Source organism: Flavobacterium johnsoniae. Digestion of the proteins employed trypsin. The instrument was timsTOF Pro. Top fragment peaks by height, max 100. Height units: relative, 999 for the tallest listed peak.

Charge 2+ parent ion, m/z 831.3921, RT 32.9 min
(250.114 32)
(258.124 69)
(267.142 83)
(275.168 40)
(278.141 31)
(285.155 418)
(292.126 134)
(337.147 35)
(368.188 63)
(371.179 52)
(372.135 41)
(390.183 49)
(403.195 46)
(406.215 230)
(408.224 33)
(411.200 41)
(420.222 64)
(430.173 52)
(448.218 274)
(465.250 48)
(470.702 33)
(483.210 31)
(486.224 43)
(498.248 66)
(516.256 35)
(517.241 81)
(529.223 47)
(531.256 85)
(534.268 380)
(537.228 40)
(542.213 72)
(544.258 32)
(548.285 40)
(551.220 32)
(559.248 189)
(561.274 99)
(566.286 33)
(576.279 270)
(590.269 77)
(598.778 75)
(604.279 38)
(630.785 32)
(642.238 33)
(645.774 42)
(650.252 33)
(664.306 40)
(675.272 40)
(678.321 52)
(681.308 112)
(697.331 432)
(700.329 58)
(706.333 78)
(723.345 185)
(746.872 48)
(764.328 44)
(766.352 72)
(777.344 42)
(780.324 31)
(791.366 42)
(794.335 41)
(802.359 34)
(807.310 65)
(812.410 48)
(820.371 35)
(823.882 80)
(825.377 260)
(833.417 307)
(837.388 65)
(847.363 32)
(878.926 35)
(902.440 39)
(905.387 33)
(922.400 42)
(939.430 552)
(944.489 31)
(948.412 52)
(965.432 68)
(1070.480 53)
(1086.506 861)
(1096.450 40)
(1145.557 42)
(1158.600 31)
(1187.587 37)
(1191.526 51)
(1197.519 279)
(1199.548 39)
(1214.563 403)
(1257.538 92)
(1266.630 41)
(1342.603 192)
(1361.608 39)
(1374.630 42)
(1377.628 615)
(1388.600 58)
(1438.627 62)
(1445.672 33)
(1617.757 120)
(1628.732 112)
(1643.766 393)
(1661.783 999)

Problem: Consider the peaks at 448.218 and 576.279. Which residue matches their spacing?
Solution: Between the peaks lies a gap of 128.061, matching glutamine (Q), for which the residue mass is 128.059.

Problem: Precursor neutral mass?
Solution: The m/z less the proton mass (1.00728), all multiplied by 2, is 1660.770 Da.

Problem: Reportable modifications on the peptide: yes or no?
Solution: No, none to report.

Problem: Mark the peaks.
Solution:
275.168 y2 +QK
406.215 y3 +M
534.268 y4 +Q
697.331 y5 +Y
825.377 y6 +Q
939.430 y7 +N
1086.506 y8 +F
1214.563 y9 +Q
1377.628 y10 +Y
285.155 b3 +NGL
448.218 b4 +Y
576.279 b5 +Q
723.345 b6 +F
837.388 b7 +N
965.432 b8 +Q
516.256 y4-H2O
517.241 y4-NH3
922.400 y7-NH3
1197.519 y9-NH3
267.142 b3-H2O
559.248 b5-NH3
820.371 b7-NH3
948.412 b8-NH3
420.222 a4
548.285 a5
292.126 internal-YQ

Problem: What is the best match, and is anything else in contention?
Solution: {"NGLYQFNQYQMQK": "very high, 99%"}

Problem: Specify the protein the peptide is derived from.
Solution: CarboxypepD_reg-like domain-containing protein (SAMN05444388_101465, A0A1M5GLI3), residues 141 to 153; number of other genes with the same peptide: 1.

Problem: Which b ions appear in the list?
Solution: b3, b4, b5, b6, b7 and b8.

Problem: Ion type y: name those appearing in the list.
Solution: y2, y3, y4, y5, y6, y7, y8, y9 and y10.

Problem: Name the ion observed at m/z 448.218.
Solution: m/z 448.218 is labelled b4, which refers to the first 4 residues (NGLY), charge 1+.